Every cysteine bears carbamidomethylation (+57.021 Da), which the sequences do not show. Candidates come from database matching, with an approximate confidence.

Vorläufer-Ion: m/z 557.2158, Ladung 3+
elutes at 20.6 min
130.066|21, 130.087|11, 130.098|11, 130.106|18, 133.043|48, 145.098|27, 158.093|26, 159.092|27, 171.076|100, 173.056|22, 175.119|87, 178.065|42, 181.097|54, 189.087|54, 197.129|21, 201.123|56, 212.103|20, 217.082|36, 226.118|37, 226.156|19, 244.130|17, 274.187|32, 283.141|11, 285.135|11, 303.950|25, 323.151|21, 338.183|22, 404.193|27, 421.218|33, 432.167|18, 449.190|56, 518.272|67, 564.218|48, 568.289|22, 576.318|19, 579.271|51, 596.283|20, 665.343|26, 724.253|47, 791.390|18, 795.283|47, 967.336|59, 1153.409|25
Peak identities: y1 +R = 175.119 | y3 +NC = 449.190 | y4 +D = 564.218 | y5 +C = 724.253 | y6 +A = 795.283 | y8 +GD = 967.336 | y9 +W = 1153.409 | b2 +TD = 217.082 | y1-NH3 = 158.093 | y3-NH3 = 432.167 | a2 = 189.087 | immonium C(cam) = 133.043 | immonium W = 159.092
Rank 1: TDGDKWGDACDNCR (confidence 0.99)
Modified residues: only the fixed ones | Formula: C64H96N22O27S2 | Error: -0.1 ppm | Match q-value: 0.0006 | From protein: Cartilage oligomeric matrix protein (COMP, F6U3D3) | Neutral mass: 1668.626 Da | Order not fixed by the main ion series: T1-D2, G3-K5, G7-D8, N12-C13

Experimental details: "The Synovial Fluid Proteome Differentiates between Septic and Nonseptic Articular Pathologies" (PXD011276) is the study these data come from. The origin of the sample is Equus caballus. Sample details: material: synovial fluid; health: osteochondrosis; extract: ProteoMiner low-abundance protein enrichment, on-bead tryptic digest. The protease here was trypsin. Data were collected on Q Exactive.